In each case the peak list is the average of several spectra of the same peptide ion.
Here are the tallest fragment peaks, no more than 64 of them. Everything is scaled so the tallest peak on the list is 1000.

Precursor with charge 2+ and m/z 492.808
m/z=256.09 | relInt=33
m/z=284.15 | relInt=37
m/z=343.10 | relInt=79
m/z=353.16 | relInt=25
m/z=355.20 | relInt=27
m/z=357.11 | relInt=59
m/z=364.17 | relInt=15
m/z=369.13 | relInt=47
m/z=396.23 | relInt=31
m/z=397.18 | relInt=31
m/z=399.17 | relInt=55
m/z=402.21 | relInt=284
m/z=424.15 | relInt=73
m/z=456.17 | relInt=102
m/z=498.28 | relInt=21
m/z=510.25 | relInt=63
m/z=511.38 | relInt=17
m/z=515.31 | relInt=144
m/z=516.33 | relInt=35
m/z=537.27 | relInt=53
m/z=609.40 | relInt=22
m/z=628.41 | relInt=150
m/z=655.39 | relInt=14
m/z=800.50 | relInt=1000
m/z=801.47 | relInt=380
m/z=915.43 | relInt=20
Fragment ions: y4 = 402.21, y5 = 515.31, y6 = 628.41, y8 = 800.50, b4 = 357.11, y5-NH3 = 498.28, y5 isotope = 516.33, y8 isotope = 801.47
Possible sequences:
- AIGDLIGVVK 0.90
Calculated mass: 983.6015 Da
Bonds covered: 4 of 9
Protein match: Adenylosuccinate synthetase, chloroplastic (PURA, O24578)
Species: Zea mays
Residues the ladder does not order: A1-I2, G3-D4, G7-K10

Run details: Biological source: Zea mays. The technique used to fragment the peptides was HCD. Low-resolution MS/MS; allow 0.5 m/z on fragment masses.